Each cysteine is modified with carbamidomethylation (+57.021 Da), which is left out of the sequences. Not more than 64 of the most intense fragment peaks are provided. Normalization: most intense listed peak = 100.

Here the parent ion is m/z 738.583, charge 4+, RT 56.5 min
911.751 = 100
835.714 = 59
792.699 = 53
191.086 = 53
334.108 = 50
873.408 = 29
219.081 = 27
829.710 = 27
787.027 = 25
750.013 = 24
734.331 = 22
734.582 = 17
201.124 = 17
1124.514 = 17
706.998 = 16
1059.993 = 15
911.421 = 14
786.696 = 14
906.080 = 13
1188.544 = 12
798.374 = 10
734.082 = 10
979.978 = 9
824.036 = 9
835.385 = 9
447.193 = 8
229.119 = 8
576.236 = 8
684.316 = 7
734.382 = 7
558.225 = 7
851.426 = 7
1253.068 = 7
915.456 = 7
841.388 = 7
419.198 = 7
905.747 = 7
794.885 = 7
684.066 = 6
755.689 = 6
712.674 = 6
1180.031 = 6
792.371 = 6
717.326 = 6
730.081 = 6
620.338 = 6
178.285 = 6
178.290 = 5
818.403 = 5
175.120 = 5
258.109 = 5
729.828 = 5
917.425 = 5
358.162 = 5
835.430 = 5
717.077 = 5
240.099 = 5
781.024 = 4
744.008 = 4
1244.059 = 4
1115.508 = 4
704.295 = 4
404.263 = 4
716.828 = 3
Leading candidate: SMDLEQECEQLREELN[Ammonia-loss]ETNSETKR [more likely than not]
Peak assignments:
175.120: y1
404.263: y3
620.338: y5
734.382: y6
835.430: y7
716.828: y12^2
794.885: y13^2
851.426: y14^2
915.456: y15^2
979.978: y16^2
1059.993: y17^2
706.998: y17^3
1124.514: y18^2
750.013: y18^3
1188.544: y19^2
792.699: y19^3
1253.068: y20^2
835.714: y20^3
873.408: y21^3
911.751: y22^3
684.066: y22^4
219.081: b2
334.108: b3
447.193: b4
576.236: b5
704.295: b6
818.403: y7-17
1115.508: y18-18^2
1180.031: y19-17^2
1244.059: y20-18^2
558.225: b5-18
191.086: a2
419.198: a4
734.082: precursor-18^4
734.331: precursor-17^4
201.124: int(DL-28)
229.119: int(DL)
240.099: int(EQ-18)
258.109: int(EQ)
358.162: int(DLE)
684.316: y22^4 iso1
717.326: y12^2 iso1
734.582: precursor-17^4 iso1

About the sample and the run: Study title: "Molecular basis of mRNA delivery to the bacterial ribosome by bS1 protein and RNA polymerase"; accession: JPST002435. Material from Escherichia coli was analysed. Experimental condition: fraction: peptide SEC fraction 8. The peptides come from proteins digested with trypsin. Precursors were fragmented using HCD; instrument: Orbitrap Fusion Lumos.